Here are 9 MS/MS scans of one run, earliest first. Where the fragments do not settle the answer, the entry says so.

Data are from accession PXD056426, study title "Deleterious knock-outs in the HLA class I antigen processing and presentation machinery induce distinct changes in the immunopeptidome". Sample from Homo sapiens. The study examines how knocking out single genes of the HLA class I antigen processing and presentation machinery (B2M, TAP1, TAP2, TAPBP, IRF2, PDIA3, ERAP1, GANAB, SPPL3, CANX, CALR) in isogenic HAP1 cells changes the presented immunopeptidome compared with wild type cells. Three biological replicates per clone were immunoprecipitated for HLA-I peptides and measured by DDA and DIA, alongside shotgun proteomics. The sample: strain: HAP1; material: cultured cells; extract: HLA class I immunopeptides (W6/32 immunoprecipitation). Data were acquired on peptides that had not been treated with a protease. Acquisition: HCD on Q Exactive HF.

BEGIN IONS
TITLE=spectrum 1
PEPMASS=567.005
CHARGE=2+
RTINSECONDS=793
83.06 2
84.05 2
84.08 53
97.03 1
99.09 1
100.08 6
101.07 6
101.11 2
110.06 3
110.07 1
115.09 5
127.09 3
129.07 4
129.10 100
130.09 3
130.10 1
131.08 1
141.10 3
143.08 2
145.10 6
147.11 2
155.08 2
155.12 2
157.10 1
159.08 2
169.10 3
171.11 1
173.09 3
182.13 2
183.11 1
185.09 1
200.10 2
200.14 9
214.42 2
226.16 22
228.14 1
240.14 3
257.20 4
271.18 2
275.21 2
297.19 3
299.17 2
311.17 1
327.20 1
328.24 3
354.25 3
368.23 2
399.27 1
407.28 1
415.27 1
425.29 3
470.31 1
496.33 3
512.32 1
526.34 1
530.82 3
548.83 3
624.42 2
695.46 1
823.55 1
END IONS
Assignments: none made
Best hit: no confident match

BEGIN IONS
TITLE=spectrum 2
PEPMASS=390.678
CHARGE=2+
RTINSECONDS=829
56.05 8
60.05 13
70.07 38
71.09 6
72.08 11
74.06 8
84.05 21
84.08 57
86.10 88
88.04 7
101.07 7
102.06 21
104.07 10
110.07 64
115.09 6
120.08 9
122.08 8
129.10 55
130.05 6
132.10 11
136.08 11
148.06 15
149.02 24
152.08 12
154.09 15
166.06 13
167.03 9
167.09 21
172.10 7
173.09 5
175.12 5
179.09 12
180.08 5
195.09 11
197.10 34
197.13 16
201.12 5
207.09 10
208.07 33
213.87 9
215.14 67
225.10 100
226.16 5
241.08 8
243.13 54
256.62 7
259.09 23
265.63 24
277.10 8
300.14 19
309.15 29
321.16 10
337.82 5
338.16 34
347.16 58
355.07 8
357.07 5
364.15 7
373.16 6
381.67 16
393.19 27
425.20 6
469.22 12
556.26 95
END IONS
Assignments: none made
Best hit: not identified

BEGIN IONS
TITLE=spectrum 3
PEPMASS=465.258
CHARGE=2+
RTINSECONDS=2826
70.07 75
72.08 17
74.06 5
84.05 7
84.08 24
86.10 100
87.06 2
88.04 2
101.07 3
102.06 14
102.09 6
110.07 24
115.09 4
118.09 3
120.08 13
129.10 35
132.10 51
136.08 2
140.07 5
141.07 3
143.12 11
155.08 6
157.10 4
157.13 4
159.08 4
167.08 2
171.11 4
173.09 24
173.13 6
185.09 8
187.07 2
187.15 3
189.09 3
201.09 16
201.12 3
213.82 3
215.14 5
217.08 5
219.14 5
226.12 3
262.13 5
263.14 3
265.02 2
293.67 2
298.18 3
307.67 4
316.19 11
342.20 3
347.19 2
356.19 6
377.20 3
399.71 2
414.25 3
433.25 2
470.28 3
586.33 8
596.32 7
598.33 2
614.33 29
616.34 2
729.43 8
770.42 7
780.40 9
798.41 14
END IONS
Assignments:
132.10,y1
219.14,y2
316.19,y3
616.34,y6
729.43,y7
201.09,b2
470.28,b4
614.33,b6
307.67,b6²⁺
356.19,b7²⁺
798.41,b8
399.71,b8²⁺
201.12,y2-H2O
298.18,y3-H2O
598.33,y6-H2O
596.32,b6-H2O
347.19,b7-H2O²⁺
780.40,b8-H2O
173.09,a2
586.33,a6
770.42,a8
157.10,internal-SP-CO
167.08,internal-SP-H2O
185.09,internal-SP
414.25,internal-LRGS
70.07,Imm-P
84.05,Imm-E-H2O
86.10,Imm-L/I
102.06,Imm-E
Best hit: AELRGSPSL
Assignment confidence: 0.95
Lower-ranked matches: none in contention
Molecular formula: C39H68N12O14; Organism: Homo sapiens

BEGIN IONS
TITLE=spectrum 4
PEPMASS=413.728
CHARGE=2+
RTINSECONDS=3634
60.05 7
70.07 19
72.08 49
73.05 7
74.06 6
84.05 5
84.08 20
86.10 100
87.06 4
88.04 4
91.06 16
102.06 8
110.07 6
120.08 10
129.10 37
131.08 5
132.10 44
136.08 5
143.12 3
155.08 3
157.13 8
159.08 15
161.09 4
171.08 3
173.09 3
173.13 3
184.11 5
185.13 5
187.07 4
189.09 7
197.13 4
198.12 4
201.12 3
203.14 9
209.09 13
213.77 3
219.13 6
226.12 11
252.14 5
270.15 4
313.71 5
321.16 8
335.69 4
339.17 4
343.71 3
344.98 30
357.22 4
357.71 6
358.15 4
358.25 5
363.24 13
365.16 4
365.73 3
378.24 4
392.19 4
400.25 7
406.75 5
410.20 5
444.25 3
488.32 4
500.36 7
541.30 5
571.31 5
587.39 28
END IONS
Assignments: none made
Best hit: not identified

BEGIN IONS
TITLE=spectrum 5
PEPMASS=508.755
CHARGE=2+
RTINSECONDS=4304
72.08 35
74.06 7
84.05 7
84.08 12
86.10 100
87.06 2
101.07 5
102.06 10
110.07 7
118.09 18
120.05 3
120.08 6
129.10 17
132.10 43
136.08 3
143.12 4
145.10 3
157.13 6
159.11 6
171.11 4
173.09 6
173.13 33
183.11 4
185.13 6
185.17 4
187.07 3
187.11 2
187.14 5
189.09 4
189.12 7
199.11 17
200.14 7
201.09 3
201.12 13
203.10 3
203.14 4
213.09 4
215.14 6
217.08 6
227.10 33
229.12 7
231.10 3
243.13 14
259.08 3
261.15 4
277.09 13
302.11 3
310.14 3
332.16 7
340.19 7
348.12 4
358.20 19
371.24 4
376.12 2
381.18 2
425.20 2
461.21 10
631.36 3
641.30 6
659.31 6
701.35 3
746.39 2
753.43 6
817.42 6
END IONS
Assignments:
132.10,y1
261.15,y2
358.20,y3
185.13,b2
332.16,b3
461.21,b4
659.31,b6
243.13,y2-H2O
340.19,y3-H2O
641.30,b6-H2O
157.13,a2
348.12,internal-AM(+15.99)E
425.20,internal-EPTP
74.06,Imm-T
84.05,Imm-E-H2O
86.10,Imm-L/I
102.06,Imm-E
Best hit: LAM(+15.99)EPTPEL
Assignment confidence: 0.95
Lower-ranked matches: none in contention
Molecular formula: C44H73N9O16S; Organism: Homo sapiens

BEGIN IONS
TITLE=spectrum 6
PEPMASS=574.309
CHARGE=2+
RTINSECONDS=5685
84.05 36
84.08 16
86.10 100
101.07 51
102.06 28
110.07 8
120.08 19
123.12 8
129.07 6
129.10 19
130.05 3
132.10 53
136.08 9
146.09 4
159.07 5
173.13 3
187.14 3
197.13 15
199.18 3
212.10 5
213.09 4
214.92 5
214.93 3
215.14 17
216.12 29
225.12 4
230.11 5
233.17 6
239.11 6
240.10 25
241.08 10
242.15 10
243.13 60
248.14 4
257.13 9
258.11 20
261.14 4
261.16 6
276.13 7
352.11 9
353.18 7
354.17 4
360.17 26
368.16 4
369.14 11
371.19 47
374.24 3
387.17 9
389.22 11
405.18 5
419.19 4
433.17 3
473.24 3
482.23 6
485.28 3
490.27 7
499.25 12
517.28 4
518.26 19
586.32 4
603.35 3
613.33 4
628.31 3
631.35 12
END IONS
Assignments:
132.10,y1
261.14,y2
243.13,b2
371.19,b3
518.26,b4
631.35,b5
499.25,y4-H2O
225.12,b2-H2O
353.18,b3-H2O
354.17,b3-NH3
613.33,b5-H2O
215.14,a2
490.27,a4
603.35,a5
230.11,internal-EQ-CO
233.17,internal-FL-CO
240.10,internal-EQ-H2O
242.15,internal-LQ
248.14,internal-QF-CO
257.13,internal-QQ
258.11,internal-EQ
261.16,internal-FL
276.13,internal-QF
387.17,internal-EQF-H2O
389.22,internal-QFL
405.18,internal-EQF
517.28,internal-QFLQ
84.05,Imm-E-H2O
86.10,Imm-L/I
101.07,Imm-Q
102.06,Imm-E
120.08,Imm-F
Best hit: LEQFLQQEL
Assignment confidence: 0.90
Lower-ranked matches: none in contention
Molecular formula: C52H82N12O17; Organism: Homo sapiens

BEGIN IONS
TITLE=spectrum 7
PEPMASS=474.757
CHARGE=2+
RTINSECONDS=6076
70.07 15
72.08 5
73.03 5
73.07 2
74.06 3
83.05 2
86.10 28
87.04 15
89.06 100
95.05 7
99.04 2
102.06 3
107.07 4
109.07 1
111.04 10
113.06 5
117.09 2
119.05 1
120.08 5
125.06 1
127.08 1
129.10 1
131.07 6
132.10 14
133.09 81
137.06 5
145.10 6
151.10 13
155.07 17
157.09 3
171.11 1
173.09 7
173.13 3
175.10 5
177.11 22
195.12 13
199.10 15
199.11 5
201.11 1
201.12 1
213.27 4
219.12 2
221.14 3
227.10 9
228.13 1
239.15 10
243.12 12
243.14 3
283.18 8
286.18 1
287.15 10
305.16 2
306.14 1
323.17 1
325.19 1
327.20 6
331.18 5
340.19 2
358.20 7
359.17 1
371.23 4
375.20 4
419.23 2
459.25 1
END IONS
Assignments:
132.10,y1
358.20,y3
459.25,y4
173.09,b2
286.18,b3
243.14,y2-H2O
340.19,y3-H2O
325.19,b4-H2O
74.06,a1
145.10,a2
70.07,Imm-P
86.10,Imm-L/I
102.06,Imm-E
120.08,Imm-F
Best hit: TAIGFTPEL
Assignment confidence: 0.98
Lower-ranked matches: none in contention
Molecular formula: C44H69N9O14; Organism: Homo sapiens

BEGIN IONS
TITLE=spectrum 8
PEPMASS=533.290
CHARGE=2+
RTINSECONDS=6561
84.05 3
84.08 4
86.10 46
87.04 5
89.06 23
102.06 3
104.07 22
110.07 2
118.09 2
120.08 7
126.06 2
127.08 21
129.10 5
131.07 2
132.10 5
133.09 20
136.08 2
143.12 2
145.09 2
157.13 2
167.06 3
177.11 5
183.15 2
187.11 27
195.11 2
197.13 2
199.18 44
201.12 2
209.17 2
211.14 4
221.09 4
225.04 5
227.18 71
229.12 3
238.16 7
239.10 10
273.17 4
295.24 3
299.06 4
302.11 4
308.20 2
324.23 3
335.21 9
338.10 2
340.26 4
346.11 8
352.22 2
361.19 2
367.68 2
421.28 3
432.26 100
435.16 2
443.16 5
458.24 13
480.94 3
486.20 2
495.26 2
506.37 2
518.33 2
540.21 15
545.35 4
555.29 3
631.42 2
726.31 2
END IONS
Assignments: none made
Best hit: none found

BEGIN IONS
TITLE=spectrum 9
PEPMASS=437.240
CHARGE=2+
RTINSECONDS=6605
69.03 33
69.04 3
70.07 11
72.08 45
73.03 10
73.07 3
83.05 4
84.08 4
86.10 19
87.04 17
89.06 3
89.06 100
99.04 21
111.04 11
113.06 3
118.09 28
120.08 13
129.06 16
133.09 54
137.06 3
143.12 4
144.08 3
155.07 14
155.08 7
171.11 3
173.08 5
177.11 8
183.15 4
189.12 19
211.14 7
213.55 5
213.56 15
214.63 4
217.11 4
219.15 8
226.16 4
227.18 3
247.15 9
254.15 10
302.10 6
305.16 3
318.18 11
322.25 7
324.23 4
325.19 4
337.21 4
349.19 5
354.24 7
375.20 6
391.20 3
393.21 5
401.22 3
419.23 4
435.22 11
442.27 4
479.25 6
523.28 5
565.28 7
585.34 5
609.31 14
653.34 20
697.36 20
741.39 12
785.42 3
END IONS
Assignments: none made
Best hit: unknown